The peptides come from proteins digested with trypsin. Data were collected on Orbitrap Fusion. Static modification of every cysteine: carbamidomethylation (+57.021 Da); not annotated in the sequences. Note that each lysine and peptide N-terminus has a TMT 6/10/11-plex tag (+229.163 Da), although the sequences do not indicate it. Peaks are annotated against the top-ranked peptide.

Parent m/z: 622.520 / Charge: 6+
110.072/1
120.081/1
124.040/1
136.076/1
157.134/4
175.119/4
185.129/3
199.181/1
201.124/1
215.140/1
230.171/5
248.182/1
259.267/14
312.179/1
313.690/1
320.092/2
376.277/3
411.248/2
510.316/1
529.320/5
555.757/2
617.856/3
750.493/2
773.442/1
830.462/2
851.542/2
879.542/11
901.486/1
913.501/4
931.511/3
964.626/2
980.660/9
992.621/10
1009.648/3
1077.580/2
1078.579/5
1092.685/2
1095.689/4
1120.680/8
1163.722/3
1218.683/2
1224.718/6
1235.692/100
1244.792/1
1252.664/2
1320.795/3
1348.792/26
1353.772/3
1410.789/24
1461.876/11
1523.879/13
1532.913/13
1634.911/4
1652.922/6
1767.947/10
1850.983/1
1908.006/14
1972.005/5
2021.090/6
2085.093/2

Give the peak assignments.
175.119 = y(1) +R, 312.179 = y(2) +H, 411.248 = y(3) +V, 510.316 = y(4) +V, 980.660 = y(6) +KL, 1095.689 = y(7) +D, 1353.772 = y(9) +EE, 1410.789 = y(10) +G, 1523.879 = y(11) +L, 1652.922 = y(12) +E, 1767.947 = y(13) +D, 1972.005 = y(15) +GM(ox), 2085.093 = y(16) +L, 913.501 = y(22)+++, 750.493 = b(2) +YK, 879.542 = b(3) +E, 992.621 = b(4) +L, 1120.680 = b(5) +Q, 1348.792 = b(7) +DI, 1461.876 = b(8) +I, 1532.913 = b(9) +A, 1634.911 = y(12)-H2O, 1850.983 = y(14)-CH4SO, 1908.006 = y(15)-CH4SO, 2021.090 = y(16)-CH4SO, 1218.683 = b(6)-NH3, 851.542 = a(3), 964.626 = a(4), 1092.685 = a(5), 1320.795 = a(7), 157.134 = int IA-CO, 185.129 = int IA, 320.092 = int GM(ox)D, 110.072 = imm H, 136.076 = imm Y, 230.171 = intact tag

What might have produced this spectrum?
YKELQDIIAILGM(ox)DELGEEDKLVVHR
Match probability: 99%
Lower-ranked matches: none